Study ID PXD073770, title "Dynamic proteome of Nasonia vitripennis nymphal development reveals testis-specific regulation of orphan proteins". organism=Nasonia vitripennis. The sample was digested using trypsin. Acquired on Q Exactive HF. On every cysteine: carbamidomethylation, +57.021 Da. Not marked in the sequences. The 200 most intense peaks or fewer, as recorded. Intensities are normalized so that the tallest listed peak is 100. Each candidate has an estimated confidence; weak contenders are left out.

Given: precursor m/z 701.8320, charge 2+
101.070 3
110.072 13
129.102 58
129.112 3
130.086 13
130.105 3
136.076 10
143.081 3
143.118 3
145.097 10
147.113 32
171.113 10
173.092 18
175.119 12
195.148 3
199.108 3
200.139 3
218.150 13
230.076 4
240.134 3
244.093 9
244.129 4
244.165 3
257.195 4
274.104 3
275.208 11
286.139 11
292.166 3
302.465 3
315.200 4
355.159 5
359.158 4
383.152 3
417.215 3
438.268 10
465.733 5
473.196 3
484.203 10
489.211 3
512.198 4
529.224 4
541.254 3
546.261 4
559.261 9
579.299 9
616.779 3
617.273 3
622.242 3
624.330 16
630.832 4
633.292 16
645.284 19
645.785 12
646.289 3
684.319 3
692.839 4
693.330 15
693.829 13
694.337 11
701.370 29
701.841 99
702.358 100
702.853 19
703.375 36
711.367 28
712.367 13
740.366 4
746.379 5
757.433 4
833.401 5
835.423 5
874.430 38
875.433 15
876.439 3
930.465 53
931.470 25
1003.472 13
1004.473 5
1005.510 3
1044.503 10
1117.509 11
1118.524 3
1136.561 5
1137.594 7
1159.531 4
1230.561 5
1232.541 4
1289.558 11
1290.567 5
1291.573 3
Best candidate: TAADNPSLSENQR
Assignment confidence: 99%
Also possible: none
Mods: none; Molecular formula: C55H91N19O24; Monoisotopic mass: 1401.6484 Da; Mass error: +0.7 ppm; Cleavages seen: 10 of 12; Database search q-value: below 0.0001; From protein: Phosphoacetylglucosamine mutase (100117559, A0A7M7IQB0); Organism: Nasonia vitripennis; Neutral mass: 1401.649 Da
Fragment annotation: {"175.119": "y1+", "417.215": "y3+", "546.261": "y4+", "633.292": "y5+", "746.379": "y6+", "833.401": "y7+", "930.465": "y8+", "465.733": "y8++", "1044.503": "y9+", "1159.531": "y10+", "1230.561": "y11+", "173.092": "b2+", "244.129": "b3+", "359.158": "b4+", "473.196": "b5+", "145.097": "a2+", "101.070": "immonium Q", "129.112": "immonium R", "931.470": "y8+ isotope"}